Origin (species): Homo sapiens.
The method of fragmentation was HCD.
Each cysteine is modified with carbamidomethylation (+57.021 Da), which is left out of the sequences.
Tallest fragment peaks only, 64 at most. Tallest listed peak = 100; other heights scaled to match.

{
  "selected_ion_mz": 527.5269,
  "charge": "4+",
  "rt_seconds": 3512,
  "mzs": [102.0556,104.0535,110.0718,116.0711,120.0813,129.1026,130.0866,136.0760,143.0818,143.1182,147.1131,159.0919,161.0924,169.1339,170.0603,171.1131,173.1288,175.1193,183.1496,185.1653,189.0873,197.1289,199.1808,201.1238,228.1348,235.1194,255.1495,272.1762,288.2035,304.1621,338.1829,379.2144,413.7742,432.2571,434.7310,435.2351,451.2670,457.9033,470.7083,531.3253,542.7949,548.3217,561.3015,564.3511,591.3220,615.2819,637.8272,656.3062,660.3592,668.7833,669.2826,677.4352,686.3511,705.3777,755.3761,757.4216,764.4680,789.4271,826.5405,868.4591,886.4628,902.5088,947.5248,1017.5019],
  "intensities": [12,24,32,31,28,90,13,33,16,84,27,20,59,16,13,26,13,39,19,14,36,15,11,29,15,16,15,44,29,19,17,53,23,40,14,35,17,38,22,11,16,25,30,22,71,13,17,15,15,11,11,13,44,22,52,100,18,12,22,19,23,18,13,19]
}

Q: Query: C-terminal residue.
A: That is arginine (R).

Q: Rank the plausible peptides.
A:
* TSPISHLPGSLMEPVEKER (0.99)

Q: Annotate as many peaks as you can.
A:
102.0556 imm. E
104.0535 imm. M
110.0718 imm. H
161.0924 a2+
175.1193 y1+
189.0873 b2+
304.1621 y2+
338.1829 int(ISH)
379.2144 y6++
432.2571 y3+
434.7310 y7-H2O++
435.2351 int(PISH)
451.2670 int(ISHL)
457.9033 y12+++
548.3217 int(PISHL)
561.3015 y4+
615.2819 int(PGSLME)
637.8272 y11++
686.3511 y12++
757.4216 y6+
868.4591 y7-H2O+
886.4628 y7+
1017.5019 y8+